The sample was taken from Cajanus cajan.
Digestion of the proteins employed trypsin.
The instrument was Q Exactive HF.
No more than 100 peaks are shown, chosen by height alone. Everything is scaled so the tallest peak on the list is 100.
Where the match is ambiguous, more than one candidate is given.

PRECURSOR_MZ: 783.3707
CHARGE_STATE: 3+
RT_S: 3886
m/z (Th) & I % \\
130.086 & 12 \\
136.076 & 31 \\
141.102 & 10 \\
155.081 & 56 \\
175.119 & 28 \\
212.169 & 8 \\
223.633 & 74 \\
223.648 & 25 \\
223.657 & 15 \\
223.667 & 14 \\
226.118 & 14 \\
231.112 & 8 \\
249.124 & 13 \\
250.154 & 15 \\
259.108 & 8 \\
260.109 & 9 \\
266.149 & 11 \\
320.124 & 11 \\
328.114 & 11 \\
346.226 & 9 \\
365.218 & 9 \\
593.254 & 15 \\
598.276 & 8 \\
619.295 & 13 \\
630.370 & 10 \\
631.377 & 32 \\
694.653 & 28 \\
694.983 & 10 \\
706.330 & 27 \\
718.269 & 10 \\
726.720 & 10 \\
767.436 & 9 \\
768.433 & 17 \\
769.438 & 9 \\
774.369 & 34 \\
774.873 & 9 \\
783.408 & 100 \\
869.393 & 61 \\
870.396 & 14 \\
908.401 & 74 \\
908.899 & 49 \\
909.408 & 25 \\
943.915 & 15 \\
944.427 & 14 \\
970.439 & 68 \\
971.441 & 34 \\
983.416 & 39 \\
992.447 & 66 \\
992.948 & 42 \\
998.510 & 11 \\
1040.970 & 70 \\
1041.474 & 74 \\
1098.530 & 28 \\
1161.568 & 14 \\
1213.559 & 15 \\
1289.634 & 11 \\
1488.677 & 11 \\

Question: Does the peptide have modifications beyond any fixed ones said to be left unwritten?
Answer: Modifications to report: none.

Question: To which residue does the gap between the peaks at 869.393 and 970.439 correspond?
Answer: The step is 101.046; threonine (T) has residue mass 101.048 and matches it.

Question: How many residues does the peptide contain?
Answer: The peptide has 21 residues.

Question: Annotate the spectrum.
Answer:
175.119 y1 +R
619.295 y5
706.330 y6 +S
869.393 y7 +Y
970.439 y8 +T
1098.530 y9 +K
1213.559 y10 +D
1488.677 y12 +QF
908.401 y15 2+ +PDD
943.915 y16 2+ +A
992.447 y17 2+ +P
1040.970 y18 2+ +P
155.081 b2 +GP
365.218 b4 +LP
598.276 y10-H2O 2+
250.154 b3-H2O
266.149 int. PPA
328.114 int. PDD
593.254 int. PPAPDD
718.269 int. PDDQFD
136.076 Imm-Y
870.396 y7 iso1
908.899 y15 2+ iso1
909.408 y15 2+ iso2
971.441 y8 iso1
992.948 y17 2+ iso1
1041.474 y18 2+ iso1

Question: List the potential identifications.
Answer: GPLPPAPDDQFDKTYSMNQAR (0.99)

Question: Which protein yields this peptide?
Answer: Monocopper oxidase-like protein SKU5 (KK1_001610, A0A151SKS9), residues 320 to 340.

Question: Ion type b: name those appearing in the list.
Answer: b2 and b4.

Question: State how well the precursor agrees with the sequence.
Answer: Using the theoretical m/z of 783.3707, one obtains an error of 0.0 ppm.

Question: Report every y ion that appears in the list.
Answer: y1, y5, y6, y7, y8, y9, y10, y12, y15, y16, y17 and y18.